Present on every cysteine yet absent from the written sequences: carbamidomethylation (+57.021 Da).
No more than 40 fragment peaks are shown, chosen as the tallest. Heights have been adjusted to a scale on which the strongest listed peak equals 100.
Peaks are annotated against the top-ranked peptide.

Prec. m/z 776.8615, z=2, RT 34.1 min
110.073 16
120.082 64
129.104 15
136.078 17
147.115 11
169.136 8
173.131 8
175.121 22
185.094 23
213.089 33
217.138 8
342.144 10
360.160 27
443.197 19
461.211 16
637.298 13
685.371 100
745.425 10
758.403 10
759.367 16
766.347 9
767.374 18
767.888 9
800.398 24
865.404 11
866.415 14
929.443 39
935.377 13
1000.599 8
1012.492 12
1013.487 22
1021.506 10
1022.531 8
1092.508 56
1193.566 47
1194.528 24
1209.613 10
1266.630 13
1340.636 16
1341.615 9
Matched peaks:
120.082,imm. F
136.078,imm. Y
175.121,y1
185.094,a2
213.089,b2
360.160,b3
443.197,b4-H2O
461.211,b4
685.371,y6
800.398,y7
929.443,y8
1092.508,y9
1193.566,y10
1340.636,y11
Peptide: DPFTYEDPNEAVR [very high, 99%]
Formula: C68H97N17O25; Theoretical neutral mass: 1551.6842 Da; Share of listed intensity explained: 61%; Cleavages seen: 7 of 12; Observed mass: 1551.708 Da; Termini: one end was not made by the enzyme; Residues whose order the peaks leave open: D1-P2, P8-V12

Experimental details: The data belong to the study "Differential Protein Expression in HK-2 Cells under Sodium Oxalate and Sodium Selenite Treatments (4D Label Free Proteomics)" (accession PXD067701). Species sampled: Homo sapiens. The sample: strain: HK-2; material: cells. The proteins underwent trypsin digestion. Which instrument and fragmentation? Q Exactive and HCD.